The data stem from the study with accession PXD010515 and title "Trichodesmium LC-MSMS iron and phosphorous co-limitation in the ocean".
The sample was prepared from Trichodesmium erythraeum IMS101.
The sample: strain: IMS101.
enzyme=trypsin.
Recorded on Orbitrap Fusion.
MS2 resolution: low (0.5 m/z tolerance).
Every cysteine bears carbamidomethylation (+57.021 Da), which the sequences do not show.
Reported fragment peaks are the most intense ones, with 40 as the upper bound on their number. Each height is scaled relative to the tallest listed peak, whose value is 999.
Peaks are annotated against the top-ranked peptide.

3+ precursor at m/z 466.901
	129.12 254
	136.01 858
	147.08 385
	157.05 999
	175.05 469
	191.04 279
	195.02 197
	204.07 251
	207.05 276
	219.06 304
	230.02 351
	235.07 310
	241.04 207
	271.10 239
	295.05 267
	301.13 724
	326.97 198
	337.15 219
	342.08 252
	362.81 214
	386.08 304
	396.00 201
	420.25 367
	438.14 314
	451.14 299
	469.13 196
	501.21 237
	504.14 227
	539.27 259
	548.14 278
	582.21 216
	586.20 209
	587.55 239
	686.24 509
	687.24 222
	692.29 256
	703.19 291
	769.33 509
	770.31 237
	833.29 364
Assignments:
- 147.08: y1 +K
- 204.07: y2 +G
- 301.13: y3 +P
- 438.14: y4 +H
- 539.27: y5 +T
- 686.24: y6 +F
- 833.29: y7 +M[+15.9949]
- 129.12: y1-H2O
- 420.25: y4-H2O
- 548.14: b5-H2O
- 157.05: a2
- 136.01: imm. Y
- 687.24: y6+i
ID: ALFAYM[+15.9949]FTHPGK
Posterior probability: 99%
Modified residues: oxidation on M6; Formula: C67H95N15O16S; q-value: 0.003; Protein's organism: Trichodesmium erythraeum; Observed mass: 1397.681 Da; Order not fixed by the main ion series: A1-Y5